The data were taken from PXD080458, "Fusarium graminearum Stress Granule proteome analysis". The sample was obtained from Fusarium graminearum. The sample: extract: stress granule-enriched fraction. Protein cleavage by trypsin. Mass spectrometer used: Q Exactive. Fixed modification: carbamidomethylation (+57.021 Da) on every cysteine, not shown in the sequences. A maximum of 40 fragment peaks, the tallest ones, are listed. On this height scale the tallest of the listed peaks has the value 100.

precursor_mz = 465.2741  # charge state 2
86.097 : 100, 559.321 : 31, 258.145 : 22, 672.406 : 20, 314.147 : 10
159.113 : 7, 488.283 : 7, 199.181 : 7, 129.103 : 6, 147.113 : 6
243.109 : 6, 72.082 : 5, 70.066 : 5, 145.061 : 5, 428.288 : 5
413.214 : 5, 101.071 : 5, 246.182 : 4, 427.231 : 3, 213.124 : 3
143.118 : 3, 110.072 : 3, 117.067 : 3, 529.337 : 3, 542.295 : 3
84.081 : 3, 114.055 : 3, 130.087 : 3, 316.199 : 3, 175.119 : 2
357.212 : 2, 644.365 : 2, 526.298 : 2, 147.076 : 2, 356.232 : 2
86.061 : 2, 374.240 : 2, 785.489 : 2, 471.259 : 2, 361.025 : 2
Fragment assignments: {"y1": 147.113, "y2": 246.182, "y3": 374.240, "y4": 488.283, "y5": 559.321, "y6": 672.406, "y7": 785.489, "b2": 145.061, "b3": 258.145, "y1-H2O": 129.103, "y1-NH3": 130.087, "y3-H2O": 356.232, "y3-NH3": 357.212, "y4-NH3": 471.259, "y5-NH3": 542.295, "a2": 117.067, "internal-NQ": 243.109, "internal-ANQ": 314.147, "internal-ANQV": 413.214, "internal-IANQ": 427.231, "immonium V": 72.082, "immonium K-NH3": 84.081, "immonium L/I": 86.097, "immonium Q": 101.071}
Candidate sequences:
1) SGLIANQVK | near certain, 99%
PTMs: none
Calculated monoisotopic mass: 928.5342 Da
Mass error: -0.6 ppm
Share of listed intensity explained: 82%
Bond coverage: 7 of 8
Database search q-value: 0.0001
Source protein: COP9 signalosome complex subunit 5 (RRI1, Q4IJM4)
Protein positions: 316-324
Protein's organism: Gibberella zeae
Observed mass: 928.534 Da